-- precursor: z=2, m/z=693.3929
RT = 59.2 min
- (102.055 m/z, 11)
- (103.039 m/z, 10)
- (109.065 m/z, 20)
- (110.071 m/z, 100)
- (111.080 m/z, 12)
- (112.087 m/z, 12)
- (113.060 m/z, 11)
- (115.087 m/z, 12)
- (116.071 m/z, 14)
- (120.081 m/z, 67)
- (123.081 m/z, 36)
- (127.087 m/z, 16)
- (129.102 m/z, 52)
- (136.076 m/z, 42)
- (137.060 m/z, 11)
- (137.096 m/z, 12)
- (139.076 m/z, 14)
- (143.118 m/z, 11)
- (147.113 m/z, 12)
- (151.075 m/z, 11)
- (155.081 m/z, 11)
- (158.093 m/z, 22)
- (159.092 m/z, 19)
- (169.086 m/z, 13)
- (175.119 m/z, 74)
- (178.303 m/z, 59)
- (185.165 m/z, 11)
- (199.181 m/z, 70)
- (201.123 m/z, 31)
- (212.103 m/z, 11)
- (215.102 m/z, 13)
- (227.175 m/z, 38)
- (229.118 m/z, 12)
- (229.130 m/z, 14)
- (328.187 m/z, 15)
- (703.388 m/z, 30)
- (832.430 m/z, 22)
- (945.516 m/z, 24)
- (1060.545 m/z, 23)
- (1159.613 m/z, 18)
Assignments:
mz,ion
102.055,imm. E
112.087,imm. R-NH3
158.093,y_1-NH3+
159.092,imm. W
175.119,y_1+
199.181,a_2+
227.175,b_2+
229.130,y_2-NH3+
328.187,internal LVD
703.388,y_6+
832.430,y_7+
945.516,y_8+
1060.545,y_9+
1159.613,y_10+
Possible peptides: {"ILVDIEGLTWAR": 0.99}
Modifications: none | Elemental formula: C64H104N16O18 | Calculated monoisotopic mass: 1384.7715 Da | Share of listed intensity explained: 39% | Bond coverage: 6 of 11 | Protein: Alpha-1,4 glucan phosphorylase (O3P69_009645, A0AAW0SUC6) | Position in protein: 353-364 | Neutral mass: 1384.771 Da | Residues the ladder does not order: G7-A11

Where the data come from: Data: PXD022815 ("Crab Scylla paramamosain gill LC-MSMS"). The sample was taken from Scylla paramamosain. Peptides were generated by digestion with trypsin. Spectra from Orbitrap Fusion Lumos, fragmentation method HCD.